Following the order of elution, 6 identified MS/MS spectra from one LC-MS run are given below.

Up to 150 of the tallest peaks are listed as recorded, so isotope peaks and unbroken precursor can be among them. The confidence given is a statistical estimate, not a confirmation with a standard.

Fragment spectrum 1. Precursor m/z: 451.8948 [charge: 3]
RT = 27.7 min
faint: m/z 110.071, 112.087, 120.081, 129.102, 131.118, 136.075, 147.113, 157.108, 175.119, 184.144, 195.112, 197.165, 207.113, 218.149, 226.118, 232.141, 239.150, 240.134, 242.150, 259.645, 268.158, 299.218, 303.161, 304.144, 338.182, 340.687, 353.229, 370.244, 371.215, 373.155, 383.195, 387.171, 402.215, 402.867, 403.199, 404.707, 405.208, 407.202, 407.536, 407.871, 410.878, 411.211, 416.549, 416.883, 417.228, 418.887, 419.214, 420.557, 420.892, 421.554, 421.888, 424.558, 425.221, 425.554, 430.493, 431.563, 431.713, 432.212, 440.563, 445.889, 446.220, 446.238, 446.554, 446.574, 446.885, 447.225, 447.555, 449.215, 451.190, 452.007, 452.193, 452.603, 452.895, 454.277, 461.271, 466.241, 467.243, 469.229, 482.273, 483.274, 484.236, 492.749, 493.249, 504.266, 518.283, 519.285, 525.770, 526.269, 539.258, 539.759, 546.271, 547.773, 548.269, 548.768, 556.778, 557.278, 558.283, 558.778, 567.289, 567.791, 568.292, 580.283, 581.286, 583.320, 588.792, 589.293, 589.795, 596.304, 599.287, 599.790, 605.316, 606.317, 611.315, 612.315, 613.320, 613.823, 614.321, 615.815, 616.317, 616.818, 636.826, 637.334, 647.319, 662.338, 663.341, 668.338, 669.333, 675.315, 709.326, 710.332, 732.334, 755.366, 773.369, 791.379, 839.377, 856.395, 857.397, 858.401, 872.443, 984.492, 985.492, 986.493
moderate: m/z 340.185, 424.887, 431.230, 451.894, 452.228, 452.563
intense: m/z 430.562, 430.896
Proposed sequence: RM[Oxidation]LEEGSFRGR
Posterior probability: 99%
Calculated mass: 1352.6619 Da
Ions assigned: precursor-CH4SO+++ 430.56, precursor-CH4SO+++ isotope 430.90, precursor+++ 451.89, precursor+++ isotope 452.23, precursor-CH4SO+++ 2nd isotope 431.23, precursor+++ 2nd isotope 452.56, y6++ 340.19, y10-CH4SO++ 567.29, y7++ 404.71, b4-CH4SO+ 482.27, y6++ isotope 340.69, b5-CH4SO+ 611.32, y10-CH4SO++ isotope 567.79, immonium F 120.08, y6-NH3+ 662.34, y9++ 525.77, y4-NH3+ 518.28, y5-NH3+ 605.32, precursor-NH3+++ 446.22, y1+ 175.12, y7++ isotope 405.21, precursor-H2O+++ 445.89, b4+ 546.27, b3+ 417.23, precursor-NH3+++ isotope 446.55, precursor-CH4SO+++ 3rd isotope 431.56, b5+ 675.32, y10-CH4SO++ 2nd isotope 568.29, y10++ 599.29, y3-NH3+ 371.22, y10++ isotope 599.79, y2+ 232.14, y9++ isotope 526.27, y5-NH3++ 303.16, b5-CH4SO+ isotope 612.32, b4-CH4SO+ isotope 483.27, y7-NH3+ 791.38, precursor+++ 3rd isotope 452.90, b6-CH4SO+ 668.34, immonium R-NH3 112.09, y8++ 469.23, y4-NH3++ 259.65, b6+ 732.33, b3-CH4SO+ 353.23, y1-H2O+ 157.11, b7-CH4SO+ 755.37, y4++ 268.16, y6-NH3+ isotope 663.34, y4-NH3+ isotope 519.29, y5-NH3+ isotope 606.32, b2+ 304.14, a5+ 647.32

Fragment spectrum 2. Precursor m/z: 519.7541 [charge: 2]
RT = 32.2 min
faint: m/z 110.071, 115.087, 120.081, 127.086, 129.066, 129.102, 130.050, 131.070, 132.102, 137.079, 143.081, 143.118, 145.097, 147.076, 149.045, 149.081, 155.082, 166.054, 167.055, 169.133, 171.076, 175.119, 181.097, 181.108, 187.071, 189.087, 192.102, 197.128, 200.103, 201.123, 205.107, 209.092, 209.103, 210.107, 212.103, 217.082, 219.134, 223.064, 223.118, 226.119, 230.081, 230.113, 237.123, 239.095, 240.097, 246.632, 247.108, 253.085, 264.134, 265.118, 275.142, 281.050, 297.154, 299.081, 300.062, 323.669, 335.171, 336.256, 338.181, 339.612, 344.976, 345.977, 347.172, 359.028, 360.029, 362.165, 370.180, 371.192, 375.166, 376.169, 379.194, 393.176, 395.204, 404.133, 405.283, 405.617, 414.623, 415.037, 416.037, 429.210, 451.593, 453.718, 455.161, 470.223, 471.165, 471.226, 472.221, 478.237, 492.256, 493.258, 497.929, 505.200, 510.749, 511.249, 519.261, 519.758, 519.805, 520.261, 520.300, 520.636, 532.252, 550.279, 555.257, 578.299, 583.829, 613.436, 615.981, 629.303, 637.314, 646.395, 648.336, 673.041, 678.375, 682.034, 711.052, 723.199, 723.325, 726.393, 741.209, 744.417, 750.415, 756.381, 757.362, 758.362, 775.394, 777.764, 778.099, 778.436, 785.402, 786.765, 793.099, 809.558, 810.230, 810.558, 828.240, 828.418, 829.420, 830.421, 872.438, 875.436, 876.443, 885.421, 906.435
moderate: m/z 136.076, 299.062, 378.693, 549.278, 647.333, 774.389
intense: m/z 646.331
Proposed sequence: YTQPGPGYR
Posterior probability: 99%
Calculated mass: 1037.4930 Da | Taxon: Homo sapiens
Ions assigned: y6+ 646.33, y6+ isotope 647.33, immonium Y 136.08, y7+ 774.39, y5+ 549.28, b2-H2O+ 247.11, b3-H2O+ 375.17, a2+ 237.12, y7+ isotope 775.39, y7-NH3+ 757.36, y6++ 323.67, y8+ 875.44, b2+ 265.12, y4+ 492.26, y5++ 275.14, internal TQ 230.11, y1+ 175.12, y5+ isotope 550.28, internal PG 155.08, precursor++ 519.76, y6-NH3+ 629.30, y4++ 246.63, internal GPG 212.10, precursor++ isotope 520.26, internal QP 226.12, y8+ isotope 876.44, y3+ 395.20, y7-NH3+ isotope 758.36, b3-H2O+ isotope 376.17, internal PG-CO 127.09, precursor-H2O++ isotope 511.25, b4-H2O+ 472.22, y6+ 2nd isotope 648.34, precursor-H2O++ 510.75, b3+ 393.18, y5-NH3+ 532.25, y4+ isotope 493.26, immonium Y isotope 137.08, y2+ 338.18

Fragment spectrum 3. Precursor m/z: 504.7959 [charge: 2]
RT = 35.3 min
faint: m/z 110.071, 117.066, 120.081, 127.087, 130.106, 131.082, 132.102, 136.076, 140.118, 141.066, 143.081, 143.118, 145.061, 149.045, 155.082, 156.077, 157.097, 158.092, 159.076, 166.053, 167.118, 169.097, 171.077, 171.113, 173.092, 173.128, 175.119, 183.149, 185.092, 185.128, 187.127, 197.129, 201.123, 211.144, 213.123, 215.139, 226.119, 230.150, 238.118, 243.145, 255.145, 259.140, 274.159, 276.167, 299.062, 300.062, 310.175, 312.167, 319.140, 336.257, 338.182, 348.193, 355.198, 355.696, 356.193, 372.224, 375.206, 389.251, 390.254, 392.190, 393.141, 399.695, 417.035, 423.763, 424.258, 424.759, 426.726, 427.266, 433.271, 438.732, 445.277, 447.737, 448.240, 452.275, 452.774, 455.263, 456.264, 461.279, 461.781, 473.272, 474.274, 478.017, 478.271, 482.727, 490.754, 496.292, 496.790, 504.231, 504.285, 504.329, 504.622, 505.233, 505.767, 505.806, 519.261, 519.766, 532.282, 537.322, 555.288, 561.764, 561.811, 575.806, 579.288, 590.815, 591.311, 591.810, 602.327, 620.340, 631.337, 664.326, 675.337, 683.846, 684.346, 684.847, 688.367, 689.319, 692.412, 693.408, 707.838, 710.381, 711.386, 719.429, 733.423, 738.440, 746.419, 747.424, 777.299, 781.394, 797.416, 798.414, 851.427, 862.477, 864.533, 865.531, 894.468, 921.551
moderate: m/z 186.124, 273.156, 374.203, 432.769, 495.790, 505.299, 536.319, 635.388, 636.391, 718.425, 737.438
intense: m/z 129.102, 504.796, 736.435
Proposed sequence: SGKTVFITR
Posterior probability: 99%
Calculated mass: 1007.5764 Da | Taxon: Homo sapiens
Ions assigned: y6+ 736.44, precursor++ 504.80, y5+ 635.39, y4+ 536.32, y6+ isotope 737.44, precursor++ isotope 505.30, b4+ 374.20, internal GK 186.12, precursor-H2O++ 495.79, y5+ isotope 636.39, y6-H2O+ 718.43, y7++ 432.77, b3+ 273.16, y4+ isotope 537.32, y1+ 175.12, y3+ 389.25, precursor-H2O++ isotope 496.29, y8++ 461.28, b5+ 473.27, y2+ 276.17, b4-H2O+ 356.19, b5-H2O+ 455.26, y6-H2O+ isotope 719.43, y7++ isotope 433.27, y7+ 864.53, y7-NH3++ 424.26, y8++ isotope 461.78, b3-H2O+ 255.15, y2-NH3+ 259.14, y7-H2O++ 423.76, b6+ 620.34, immonium F 120.08, y8-H2O++ 452.28, internal IT-H2O 197.13, b2+ 145.06, b4+ isotope 375.21, a5+ 445.28, y3-NH3+ 372.22, y7+ isotope 865.53, internal IT 215.14, internal TVF 348.19, internal TV-CO 173.13, internal TV 201.12, y6+ 2nd isotope 738.44, b7+ 733.42, b6-H2O+ 602.33, a2+ 117.07, y8+ 921.55, y7-NH3++ isotope 424.76, b5-H2O+ isotope 456.26, y1-NH3+ 158.09, y8-H2O++ isotope 452.77, internal KT 230.15, y3+ isotope 390.25, b3+ isotope 274.16, b5+ isotope 474.27, internal GK isotope 187.13, precursor-H2O++ 2nd isotope 496.79

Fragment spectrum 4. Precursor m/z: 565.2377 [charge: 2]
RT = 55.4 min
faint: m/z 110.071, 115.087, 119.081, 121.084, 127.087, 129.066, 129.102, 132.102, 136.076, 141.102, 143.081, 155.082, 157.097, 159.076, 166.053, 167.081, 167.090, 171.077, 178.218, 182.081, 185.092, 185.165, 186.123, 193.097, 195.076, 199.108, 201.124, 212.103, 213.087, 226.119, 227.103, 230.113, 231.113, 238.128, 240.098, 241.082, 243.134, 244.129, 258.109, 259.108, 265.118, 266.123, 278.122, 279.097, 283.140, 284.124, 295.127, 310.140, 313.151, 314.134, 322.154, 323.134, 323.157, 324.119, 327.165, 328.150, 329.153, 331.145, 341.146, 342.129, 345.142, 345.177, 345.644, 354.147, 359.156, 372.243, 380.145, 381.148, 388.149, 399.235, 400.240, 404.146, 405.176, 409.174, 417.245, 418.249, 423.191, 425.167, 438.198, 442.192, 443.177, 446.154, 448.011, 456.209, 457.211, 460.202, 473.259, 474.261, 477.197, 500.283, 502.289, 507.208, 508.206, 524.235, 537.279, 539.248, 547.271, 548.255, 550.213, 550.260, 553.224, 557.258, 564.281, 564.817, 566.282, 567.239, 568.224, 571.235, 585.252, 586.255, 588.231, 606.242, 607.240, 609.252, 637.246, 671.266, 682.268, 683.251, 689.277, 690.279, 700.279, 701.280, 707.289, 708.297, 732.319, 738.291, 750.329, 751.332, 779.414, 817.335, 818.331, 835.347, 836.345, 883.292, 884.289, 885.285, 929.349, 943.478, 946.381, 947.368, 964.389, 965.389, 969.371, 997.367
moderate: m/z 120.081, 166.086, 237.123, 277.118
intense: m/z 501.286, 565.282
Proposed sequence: TYDPETQEF
Posterior probability: 99%
Calculated mass: 1128.4611 Da | Taxon: Homo sapiens
Ions assigned: y1+ 166.09, a2+ 237.12, y2-H2O+ 277.12, immonium F 120.08, b3+ 380.15, internal PE 227.10, internal PETQ 456.21, internal PET-H2O 310.14, internal TQ 230.11, internal PET 328.15, b5+ 606.24, internal DPE 342.13, b7+ 835.35, b2+ 265.12, internal PETQE 585.25, b6+ 707.29, b8+ 964.39, immonium Y 136.08, b6-H2O+ 689.28, internal QE 258.11, internal DP 213.09, internal ETQ 359.16, b7-H2O+ 817.34, y3-H2O+ 405.18, internal DPET 443.18, y6+ 750.33, internal PE-CO 199.11, internal TQ-H2O 212.10, b7+ isotope 836.35, y2-H2O+ isotope 278.12, internal DP-CO 185.09, internal PETQE isotope 586.26, b4+ 477.20, y1+ isotope 167.09, a2+ isotope 238.13, b8-H2O+ 946.38, internal YD 279.10, b7-H2O+ isotope 818.33, y2+ 295.13, b8+ isotope 965.39, internal ETQ-H2O 341.15, b8-NH3+ 947.37, b3+ isotope 381.15, immonium F isotope 121.08, internal DPE-H2O 324.12, b6-H2O+ isotope 690.28, b5+ isotope 607.24, internal PETQ isotope 457.21, b6+ isotope 708.30, b5-H2O+ 588.23, y4+ 524.24, y6-H2O+ 732.32, internal QE-H2O 240.10, y6+ isotope 751.33, y4-NH3+ 507.21, b2+ isotope 266.12, y3+ 423.19, internal PET isotope 329.15

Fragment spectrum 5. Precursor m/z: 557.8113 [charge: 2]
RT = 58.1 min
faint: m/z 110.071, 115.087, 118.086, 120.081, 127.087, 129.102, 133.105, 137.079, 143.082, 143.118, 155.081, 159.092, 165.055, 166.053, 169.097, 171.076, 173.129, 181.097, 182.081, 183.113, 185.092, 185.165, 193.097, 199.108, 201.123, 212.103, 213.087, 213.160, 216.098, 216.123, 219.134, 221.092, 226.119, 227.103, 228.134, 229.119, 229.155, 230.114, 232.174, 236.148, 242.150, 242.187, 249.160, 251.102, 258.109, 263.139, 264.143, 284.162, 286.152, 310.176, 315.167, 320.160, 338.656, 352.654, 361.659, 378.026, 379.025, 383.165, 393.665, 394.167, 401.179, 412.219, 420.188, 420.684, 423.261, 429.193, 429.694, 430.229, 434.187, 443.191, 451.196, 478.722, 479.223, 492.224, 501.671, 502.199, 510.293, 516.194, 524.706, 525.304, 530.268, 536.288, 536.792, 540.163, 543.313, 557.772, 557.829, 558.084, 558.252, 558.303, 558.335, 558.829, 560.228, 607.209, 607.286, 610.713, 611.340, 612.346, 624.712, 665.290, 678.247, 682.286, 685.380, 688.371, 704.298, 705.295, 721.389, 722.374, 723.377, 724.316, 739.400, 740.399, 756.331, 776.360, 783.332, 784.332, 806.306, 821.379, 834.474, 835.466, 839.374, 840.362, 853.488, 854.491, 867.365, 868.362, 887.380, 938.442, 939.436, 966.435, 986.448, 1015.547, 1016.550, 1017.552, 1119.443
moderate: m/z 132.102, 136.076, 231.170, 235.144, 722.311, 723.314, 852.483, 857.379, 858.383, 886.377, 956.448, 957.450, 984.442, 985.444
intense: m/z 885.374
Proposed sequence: VYLQTSLKY
Posterior probability: 99%
Calculated mass: 1113.6070 Da
Ions assigned: immonium Y 136.08, a2+ 235.14, y7+ 852.48, b2+ 263.14, y7+ isotope 853.49, y8+ 1015.55, y6+ 739.40, y2+ 310.18, y8+ isotope 1016.55, y5+ 611.34, y6-NH3+ 722.37, immonium Y isotope 137.08, y1+ 182.08, a2+ isotope 236.15, y5+ isotope 612.35, y7+ 2nd isotope 854.49, b2+ isotope 264.14, y7-H2O+ 834.47, y6+ isotope 740.40, y6-H2O+ 721.39, internal LQTS 430.23, y3+ 423.26, y4+ 510.29, y6-NH3+ isotope 723.38, y8+ 2nd isotope 1017.55

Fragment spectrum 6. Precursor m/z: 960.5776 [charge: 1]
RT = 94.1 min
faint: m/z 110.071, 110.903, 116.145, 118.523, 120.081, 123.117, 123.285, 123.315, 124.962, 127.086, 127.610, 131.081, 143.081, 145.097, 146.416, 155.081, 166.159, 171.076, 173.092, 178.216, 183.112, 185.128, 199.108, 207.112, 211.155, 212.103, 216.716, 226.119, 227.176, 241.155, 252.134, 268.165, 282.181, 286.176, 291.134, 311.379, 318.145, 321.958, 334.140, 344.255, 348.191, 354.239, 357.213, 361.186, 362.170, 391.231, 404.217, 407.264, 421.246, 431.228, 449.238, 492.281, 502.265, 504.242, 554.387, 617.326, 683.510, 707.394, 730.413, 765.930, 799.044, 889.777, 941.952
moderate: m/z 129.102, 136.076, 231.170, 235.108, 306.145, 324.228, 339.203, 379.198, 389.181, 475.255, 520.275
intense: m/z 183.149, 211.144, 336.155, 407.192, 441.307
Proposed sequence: TAYAIPILV
Posterior probability: 99%
Calculated mass: 959.5692 Da | Taxon: Homo sapiens
Ions assigned: b3+ 336.16, b4+ 407.19, internal IP 211.14, internal IP-CO 183.15, y4+ 441.31, internal IPI 324.23, b4-H2O+ 389.18, y2+ 231.17, internal AY 235.11, immonium Y 136.08, a4+ 379.20, b5+ 520.28, internal AYA 306.15, b6+ 617.33, a5+ 492.28, b2+ 173.09, b5-H2O+ 502.27, internal AY-CO 207.11, b7+ 730.41, y5+ 554.39, y3+ 344.26, internal YAI 348.19, a2+ 145.10, internal IL 227.18, internal AIP 282.18, internal AI 185.13

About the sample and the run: Derived from Homo sapiens. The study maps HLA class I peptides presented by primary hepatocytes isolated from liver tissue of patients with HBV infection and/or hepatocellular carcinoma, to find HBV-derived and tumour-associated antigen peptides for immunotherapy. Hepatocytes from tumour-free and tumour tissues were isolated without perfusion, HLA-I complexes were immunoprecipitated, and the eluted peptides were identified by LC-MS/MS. Sample details: extract: HLA-I bound peptides (immunoprecipitation). Digestion: none; peptides measured without protease treatment. These are HCD spectra acquired on Orbitrap Fusion Lumos.